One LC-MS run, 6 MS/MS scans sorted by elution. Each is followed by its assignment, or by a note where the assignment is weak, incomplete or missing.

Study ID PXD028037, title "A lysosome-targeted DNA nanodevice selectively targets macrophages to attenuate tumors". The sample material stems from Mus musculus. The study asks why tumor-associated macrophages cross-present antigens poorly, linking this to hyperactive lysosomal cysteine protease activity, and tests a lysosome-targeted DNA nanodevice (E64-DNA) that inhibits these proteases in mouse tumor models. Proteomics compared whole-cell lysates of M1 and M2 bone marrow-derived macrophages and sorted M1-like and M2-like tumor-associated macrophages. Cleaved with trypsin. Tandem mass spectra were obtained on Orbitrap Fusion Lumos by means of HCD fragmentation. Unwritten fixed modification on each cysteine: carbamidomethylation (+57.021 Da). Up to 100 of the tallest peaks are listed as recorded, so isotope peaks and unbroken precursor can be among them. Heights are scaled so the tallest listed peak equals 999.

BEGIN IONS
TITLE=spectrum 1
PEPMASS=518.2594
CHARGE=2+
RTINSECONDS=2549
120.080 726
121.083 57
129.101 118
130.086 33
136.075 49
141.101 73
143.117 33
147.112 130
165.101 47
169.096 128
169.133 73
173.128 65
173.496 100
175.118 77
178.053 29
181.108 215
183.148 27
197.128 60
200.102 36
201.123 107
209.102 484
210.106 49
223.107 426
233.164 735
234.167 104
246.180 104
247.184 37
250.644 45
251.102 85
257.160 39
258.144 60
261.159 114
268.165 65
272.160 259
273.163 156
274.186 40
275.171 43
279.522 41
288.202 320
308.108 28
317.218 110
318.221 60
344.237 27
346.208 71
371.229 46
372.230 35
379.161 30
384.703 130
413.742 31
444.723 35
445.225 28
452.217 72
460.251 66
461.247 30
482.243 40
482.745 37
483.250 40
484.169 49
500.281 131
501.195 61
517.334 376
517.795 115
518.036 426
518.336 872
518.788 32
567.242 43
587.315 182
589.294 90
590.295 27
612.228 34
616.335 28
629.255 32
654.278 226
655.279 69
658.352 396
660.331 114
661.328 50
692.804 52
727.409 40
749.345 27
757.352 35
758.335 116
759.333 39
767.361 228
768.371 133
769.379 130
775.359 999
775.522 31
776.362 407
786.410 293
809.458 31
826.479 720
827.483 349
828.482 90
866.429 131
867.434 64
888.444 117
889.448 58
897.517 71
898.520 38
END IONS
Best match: unassigned

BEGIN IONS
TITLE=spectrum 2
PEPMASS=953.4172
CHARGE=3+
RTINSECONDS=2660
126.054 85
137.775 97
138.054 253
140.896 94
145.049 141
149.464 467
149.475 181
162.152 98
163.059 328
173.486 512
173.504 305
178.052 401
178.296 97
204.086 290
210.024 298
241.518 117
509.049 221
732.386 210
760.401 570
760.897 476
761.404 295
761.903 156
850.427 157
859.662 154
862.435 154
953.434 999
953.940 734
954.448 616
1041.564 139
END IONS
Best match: unknown

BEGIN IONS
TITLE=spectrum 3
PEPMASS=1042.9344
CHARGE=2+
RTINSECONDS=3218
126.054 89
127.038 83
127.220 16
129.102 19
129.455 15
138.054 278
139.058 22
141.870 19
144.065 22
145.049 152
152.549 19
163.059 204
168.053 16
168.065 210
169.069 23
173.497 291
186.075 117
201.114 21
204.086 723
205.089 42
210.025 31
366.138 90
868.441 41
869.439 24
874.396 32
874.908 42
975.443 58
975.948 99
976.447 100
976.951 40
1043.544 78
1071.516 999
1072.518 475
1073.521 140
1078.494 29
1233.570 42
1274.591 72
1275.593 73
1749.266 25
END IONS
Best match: unassigned

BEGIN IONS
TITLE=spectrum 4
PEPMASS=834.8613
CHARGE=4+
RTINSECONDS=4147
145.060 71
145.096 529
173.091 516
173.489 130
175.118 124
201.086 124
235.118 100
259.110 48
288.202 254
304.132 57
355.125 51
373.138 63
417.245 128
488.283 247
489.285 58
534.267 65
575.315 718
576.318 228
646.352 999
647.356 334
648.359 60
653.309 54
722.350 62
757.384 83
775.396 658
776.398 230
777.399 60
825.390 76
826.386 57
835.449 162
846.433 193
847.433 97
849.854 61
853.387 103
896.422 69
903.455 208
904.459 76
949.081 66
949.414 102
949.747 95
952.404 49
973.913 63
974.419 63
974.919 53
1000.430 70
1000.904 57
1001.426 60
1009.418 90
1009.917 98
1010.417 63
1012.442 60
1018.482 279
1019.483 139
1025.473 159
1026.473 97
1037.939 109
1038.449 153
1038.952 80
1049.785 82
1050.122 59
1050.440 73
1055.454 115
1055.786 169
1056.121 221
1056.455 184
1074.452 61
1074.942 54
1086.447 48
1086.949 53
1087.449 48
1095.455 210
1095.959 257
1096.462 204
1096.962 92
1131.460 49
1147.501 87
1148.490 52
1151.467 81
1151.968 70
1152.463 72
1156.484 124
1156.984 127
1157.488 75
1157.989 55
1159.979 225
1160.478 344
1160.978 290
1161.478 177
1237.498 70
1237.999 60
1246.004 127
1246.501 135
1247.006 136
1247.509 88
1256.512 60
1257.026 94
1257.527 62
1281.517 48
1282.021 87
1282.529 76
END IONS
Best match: unknown

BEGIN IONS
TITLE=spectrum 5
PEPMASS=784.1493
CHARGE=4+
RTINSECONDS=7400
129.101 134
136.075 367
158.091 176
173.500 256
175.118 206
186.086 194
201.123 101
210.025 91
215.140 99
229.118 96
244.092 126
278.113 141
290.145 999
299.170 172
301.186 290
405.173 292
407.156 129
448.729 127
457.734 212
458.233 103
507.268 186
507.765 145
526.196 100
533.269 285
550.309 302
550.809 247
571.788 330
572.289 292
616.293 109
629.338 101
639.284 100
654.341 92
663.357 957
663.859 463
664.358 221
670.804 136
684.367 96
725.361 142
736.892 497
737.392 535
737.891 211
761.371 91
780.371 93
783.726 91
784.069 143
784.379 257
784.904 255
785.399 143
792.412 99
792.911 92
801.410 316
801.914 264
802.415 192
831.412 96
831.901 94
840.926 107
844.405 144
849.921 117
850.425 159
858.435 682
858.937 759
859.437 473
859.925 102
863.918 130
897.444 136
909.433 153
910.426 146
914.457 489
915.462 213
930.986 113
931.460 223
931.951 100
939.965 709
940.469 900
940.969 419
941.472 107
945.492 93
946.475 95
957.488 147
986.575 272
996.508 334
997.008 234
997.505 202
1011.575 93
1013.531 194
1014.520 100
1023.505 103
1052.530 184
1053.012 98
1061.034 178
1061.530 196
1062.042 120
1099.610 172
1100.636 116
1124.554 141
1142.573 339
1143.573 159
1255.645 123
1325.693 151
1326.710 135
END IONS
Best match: none found

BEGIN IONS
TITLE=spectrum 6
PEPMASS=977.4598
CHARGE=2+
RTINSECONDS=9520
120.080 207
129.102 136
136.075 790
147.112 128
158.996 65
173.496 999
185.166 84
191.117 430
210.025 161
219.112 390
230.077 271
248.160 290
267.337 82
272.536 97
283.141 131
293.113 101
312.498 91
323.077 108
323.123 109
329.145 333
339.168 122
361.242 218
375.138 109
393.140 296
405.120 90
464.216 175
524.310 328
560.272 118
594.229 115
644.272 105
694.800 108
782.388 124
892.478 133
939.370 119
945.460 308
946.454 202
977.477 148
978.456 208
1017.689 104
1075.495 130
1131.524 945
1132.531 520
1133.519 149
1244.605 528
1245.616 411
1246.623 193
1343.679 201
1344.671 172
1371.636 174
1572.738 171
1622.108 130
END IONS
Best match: unassigned